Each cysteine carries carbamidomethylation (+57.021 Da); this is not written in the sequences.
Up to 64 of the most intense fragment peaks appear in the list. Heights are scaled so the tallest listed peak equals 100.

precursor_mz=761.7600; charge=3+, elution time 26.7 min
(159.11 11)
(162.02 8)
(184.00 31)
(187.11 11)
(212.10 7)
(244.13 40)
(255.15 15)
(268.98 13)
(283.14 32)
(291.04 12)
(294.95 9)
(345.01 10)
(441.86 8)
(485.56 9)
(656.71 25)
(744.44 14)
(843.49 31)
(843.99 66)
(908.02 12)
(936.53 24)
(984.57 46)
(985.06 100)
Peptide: SVGAPGGAPTPALGPSAPQ[Deamidated]KPLRR (weak, 45%); SVGAPGGAPTPALGPSAPQKPLRR via the M+1 peak (very weak, 10%); none of these (weak, 45%)
The extra dalton could be deamidation or an isotope peak.
Precursor neutral mass: 2282.258 Da
Assigned peaks (top candidate): {"y(16)²⁺": 843.99, "y(18)²⁺ +GA": 908.02, "y(19)²⁺ +G": 936.53, "y(20)²⁺ +P": 985.06, "b(2) +SV": 187.11, "b(3) +G": 244.13, "a(2)": 159.11, "int(PGG)": 212.10, "int(GAPG)": 283.14}

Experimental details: Biological source: Homo sapiens. Enzymatic digestion was performed using trypsin. Fragmentation by HCD; spectra measured on Q Exactive.